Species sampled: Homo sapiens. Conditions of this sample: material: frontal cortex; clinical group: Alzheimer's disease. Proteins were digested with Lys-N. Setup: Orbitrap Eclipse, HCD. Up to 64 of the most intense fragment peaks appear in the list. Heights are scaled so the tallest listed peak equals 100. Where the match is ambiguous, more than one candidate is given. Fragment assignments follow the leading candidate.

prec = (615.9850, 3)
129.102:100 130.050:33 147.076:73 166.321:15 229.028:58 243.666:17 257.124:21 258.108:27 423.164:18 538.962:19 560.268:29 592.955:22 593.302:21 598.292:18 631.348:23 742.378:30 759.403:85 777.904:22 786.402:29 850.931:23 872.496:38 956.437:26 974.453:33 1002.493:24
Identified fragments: 147.076 (y1 +Q); 631.348 (y5); 759.403 (y6 +Q); 872.496 (y7 +I); 560.268 (b5); 974.453 (b9); 786.402 (b14(2+)); 130.050 (y1-NH3); 257.124 (y2-H2O); 258.108 (y2-NH3); 742.378 (y6-NH3); 956.437 (b9-H2O); 777.904 (b14-NH3(2+))
Peptide: KESQSPDTTIQRTVQQ - 0.90
Formula: C75H128N24O30
Calculated monoisotopic mass: 1844.9228 Da
Precursor mass error: +5.6 ppm
Intensity explained: 58%
Backbone bonds with an ion: 6 of 15
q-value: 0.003
Observed mass: 1844.933 Da
Residues whose order the peaks leave open: K1-S5, P6-T9, R12-V14